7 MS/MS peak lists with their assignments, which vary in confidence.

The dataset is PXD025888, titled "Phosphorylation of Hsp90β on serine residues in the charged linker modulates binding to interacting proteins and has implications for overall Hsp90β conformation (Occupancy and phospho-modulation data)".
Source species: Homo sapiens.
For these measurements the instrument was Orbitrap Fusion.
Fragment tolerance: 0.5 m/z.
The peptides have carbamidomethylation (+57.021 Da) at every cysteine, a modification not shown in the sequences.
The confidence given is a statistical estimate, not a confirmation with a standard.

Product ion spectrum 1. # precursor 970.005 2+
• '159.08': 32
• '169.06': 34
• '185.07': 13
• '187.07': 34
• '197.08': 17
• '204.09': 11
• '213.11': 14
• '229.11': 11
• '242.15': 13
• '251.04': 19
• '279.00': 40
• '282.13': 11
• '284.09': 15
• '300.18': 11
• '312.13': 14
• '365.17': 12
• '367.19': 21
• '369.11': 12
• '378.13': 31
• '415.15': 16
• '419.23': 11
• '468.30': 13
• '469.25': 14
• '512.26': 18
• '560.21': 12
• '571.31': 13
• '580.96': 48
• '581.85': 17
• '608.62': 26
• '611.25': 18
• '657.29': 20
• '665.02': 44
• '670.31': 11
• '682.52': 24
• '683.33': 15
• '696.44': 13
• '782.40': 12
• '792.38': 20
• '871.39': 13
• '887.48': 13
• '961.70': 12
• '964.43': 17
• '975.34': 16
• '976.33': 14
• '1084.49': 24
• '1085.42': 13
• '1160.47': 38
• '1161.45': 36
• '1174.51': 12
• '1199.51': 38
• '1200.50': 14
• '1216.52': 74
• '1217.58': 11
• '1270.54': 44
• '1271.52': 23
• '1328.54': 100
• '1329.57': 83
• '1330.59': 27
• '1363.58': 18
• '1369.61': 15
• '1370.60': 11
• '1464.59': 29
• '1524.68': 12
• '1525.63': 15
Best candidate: unassigned

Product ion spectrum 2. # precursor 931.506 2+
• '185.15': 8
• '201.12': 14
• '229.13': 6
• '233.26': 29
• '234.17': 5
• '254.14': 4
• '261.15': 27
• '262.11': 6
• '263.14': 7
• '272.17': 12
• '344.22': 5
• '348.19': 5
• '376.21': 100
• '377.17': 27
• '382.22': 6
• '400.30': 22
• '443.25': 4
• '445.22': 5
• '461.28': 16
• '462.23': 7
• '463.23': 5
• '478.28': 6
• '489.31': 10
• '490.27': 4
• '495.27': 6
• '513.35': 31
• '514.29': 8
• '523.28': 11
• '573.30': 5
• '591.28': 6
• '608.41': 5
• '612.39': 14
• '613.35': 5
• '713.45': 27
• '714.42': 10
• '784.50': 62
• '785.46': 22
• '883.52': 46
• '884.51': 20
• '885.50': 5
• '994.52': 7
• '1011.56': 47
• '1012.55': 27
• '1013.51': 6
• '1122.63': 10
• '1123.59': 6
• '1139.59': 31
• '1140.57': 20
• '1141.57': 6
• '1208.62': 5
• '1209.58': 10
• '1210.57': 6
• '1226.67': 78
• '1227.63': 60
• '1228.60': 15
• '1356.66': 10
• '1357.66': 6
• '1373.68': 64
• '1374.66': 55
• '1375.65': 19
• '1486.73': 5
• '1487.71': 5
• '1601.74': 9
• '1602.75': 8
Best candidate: LFDIFSQQVATVIQSR[Label:13C(6)15N(4)]
Probability correct: 0.99
Protein match: Vacuolar protein sorting-associated protein 35 (VPS35, Q96QK1)
Interpreted peaks: y1 = 185.15, y2 = 272.17, y3 = 400.30, y4 = 513.35, y5 = 612.39, y6 = 713.45, y7 = 784.50, y8 = 883.52, y9 = 1011.56, y10 = 1139.59, y11 = 1226.67, y12 = 1373.68, y13 = 1486.73, y14 = 1601.74, b2 = 261.15, b3 = 376.21, b4 = 489.31, y2-H2O = 254.14, y3-H2O = 382.22, y4-H2O = 495.27, y9-NH3 = 994.52, y10-NH3 = 1122.63, y11-H2O = 1208.62, y11-NH3 = 1209.58, y12-NH3 = 1356.66, a2 = 233.26, a3 = 348.19, a4 = 461.28, a5 = 608.41, b3 isotope = 377.17, y4 isotope = 514.29, y5 isotope = 613.35, y6 isotope = 714.42, y7 isotope = 785.46, y8 isotope = 884.51, y9 isotope = 1012.55, y10-NH3 isotope = 1123.59, y10 isotope = 1140.57, y11-NH3 isotope = 1210.57, y11 isotope = 1227.63, y12-NH3 isotope = 1357.66, y12 isotope = 1374.66, y13 isotope = 1487.71, y14 isotope = 1602.75

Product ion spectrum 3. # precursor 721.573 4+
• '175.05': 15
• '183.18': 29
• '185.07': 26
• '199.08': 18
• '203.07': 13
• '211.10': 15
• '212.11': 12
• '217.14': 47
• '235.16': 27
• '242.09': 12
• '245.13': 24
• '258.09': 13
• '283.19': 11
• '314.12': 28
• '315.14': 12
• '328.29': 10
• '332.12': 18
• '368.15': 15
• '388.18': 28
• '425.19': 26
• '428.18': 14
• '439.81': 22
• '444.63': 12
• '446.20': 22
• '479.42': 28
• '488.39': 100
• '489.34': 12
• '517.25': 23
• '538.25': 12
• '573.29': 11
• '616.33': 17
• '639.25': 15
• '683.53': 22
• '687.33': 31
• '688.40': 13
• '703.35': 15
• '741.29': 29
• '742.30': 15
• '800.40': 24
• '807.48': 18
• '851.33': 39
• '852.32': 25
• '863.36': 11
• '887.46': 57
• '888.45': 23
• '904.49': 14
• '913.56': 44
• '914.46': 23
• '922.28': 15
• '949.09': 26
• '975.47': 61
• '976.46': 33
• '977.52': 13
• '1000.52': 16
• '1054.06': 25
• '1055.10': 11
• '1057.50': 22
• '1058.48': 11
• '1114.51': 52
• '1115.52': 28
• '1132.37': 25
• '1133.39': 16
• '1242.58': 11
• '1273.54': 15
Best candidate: no peptide assigned

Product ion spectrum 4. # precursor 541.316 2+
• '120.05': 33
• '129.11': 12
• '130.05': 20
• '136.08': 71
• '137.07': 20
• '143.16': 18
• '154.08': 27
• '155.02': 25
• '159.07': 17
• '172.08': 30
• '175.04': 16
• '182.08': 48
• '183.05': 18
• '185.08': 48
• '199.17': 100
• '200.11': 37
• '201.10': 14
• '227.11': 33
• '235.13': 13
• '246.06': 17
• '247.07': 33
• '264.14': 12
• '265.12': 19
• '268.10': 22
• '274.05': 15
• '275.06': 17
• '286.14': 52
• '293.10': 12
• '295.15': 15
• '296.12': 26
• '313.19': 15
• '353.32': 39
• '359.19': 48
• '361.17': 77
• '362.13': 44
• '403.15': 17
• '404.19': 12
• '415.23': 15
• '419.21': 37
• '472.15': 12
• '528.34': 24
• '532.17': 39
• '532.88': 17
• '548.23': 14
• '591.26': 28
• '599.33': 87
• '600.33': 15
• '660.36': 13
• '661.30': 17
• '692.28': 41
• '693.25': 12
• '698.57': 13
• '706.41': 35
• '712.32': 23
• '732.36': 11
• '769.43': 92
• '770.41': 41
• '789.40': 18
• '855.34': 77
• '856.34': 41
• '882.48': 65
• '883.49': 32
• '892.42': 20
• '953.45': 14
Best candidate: QAIGIALETR[Label:13C(6)15N(4)]
Probability correct: 0.99
Protein match: 26S proteasome non-ATPase regulatory subunit 1 (PSMD1, Q99460)
Interpreted peaks: y1 = 185.08, y2 = 286.14, y3 = 415.23, y4 = 528.34, y5 = 599.33, y6 = 712.32, y7 = 769.43, y8 = 882.48, y9 = 953.45, b3 = 313.19, y2-H2O = 268.10, b2-H2O = 182.08, b3-H2O = 295.15, b3-NH3 = 296.12, a2 = 172.08, precursor-H2O++ = 532.17, y5 isotope = 600.33, y7 isotope = 770.41, y8 isotope = 883.49

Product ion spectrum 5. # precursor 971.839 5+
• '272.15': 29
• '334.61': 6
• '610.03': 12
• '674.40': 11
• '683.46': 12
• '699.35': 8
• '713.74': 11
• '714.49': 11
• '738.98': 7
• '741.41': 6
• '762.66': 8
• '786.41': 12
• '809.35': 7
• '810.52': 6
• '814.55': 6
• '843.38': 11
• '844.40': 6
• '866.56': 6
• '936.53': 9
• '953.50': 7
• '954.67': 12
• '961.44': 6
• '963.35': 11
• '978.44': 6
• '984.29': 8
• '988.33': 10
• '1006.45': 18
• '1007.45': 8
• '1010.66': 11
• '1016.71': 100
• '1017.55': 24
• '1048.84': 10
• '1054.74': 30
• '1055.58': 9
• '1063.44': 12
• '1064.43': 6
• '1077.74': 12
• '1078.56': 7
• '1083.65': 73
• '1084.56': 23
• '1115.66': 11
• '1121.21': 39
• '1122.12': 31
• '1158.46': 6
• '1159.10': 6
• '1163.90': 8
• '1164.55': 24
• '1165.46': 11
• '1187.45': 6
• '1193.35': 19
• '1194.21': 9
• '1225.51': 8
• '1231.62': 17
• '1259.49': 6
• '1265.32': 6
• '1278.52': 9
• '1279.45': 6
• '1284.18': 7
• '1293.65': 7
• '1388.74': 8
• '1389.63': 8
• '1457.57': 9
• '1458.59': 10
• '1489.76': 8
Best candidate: no confident match

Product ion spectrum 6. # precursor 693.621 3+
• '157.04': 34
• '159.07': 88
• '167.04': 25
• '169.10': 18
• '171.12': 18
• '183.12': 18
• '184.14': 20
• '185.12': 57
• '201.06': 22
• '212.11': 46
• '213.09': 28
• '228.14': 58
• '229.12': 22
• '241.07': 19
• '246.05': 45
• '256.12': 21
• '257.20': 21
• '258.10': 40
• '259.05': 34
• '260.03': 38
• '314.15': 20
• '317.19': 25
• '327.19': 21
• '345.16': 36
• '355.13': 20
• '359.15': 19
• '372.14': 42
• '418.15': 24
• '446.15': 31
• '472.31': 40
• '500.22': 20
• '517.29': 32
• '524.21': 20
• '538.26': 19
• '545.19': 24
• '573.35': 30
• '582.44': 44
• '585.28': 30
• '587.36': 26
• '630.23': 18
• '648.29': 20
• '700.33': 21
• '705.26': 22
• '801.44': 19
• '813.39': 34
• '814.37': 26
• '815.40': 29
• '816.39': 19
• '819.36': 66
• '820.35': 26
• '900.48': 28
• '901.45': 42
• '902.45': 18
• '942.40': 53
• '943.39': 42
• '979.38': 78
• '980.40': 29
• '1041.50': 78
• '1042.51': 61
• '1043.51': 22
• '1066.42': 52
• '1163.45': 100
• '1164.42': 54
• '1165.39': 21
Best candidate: SGDWVCPNPSCGNMNFAR[Label:13C(6)15N(4)]
Probability correct: 0.99
Protein match: TATA-binding protein-associated factor 2N (TAF15, Q92804)
Interpreted peaks: y1 = 185.12, y2 = 256.12, y4 = 517.29, y5 = 648.29, y7 = 819.36, y8 = 979.38, y9 = 1066.42, y10 = 1163.45, y10++ = 582.44, b3 = 260.03, b4 = 446.15, b5 = 545.19, b6 = 705.26, y1-H2O = 167.04, y4-NH3 = 500.22, y7-H2O = 801.44, a4 = 418.15, y5-H2O or y11-H2O++ = 630.23, W immonium = 159.07, y7 isotope = 820.35, y8 isotope = 980.40, y10 isotope = 1164.42

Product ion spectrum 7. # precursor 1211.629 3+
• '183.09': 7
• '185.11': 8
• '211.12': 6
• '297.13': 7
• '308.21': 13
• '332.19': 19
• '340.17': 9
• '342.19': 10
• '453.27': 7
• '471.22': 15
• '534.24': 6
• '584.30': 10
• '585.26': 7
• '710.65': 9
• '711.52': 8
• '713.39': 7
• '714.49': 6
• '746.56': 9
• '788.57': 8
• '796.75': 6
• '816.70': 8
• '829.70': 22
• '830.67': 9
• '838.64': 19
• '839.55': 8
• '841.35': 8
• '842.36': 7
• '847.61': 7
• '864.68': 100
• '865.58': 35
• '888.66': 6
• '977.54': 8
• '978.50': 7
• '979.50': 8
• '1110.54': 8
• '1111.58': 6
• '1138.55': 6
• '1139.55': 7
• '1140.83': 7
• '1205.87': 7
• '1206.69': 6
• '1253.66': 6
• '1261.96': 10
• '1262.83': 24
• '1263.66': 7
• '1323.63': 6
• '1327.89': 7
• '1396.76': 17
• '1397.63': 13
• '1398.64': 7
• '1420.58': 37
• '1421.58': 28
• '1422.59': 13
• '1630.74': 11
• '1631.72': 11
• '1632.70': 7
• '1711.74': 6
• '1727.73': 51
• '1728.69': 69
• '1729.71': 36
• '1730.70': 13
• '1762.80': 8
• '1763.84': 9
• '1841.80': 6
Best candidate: MPIEIEQK[Label:13C(6)15N(2)]PAQFATTVLPPIPANSFQLESDFR[Label:13C(6)15N(4)]
Probability correct: 0.99
Protein match: RNA polymerase II-associated protein 3 (RPAP3, Q9H6T3)
Interpreted peaks: y1 = 185.11, y2 = 332.19, y4 = 534.24, y9 = 1138.55, y11 = 1323.63, y12 = 1420.58, y14 = 1630.74, y15 = 1727.73, y15++ = 864.68, y25++ = 1396.76, b3 = 342.19, b4 = 471.22, b5 = 584.30, b6 = 713.39, b7 = 841.35, b8 = 977.54, b13++ = 746.56, b15++ = 847.61, b2-H2O = 211.12, b15-H2O++ = 838.64, b12++ or y12++ = 710.65, precursor-H2O+++ = 1205.87, y12 isotope = 1421.58, y14 isotope = 1631.72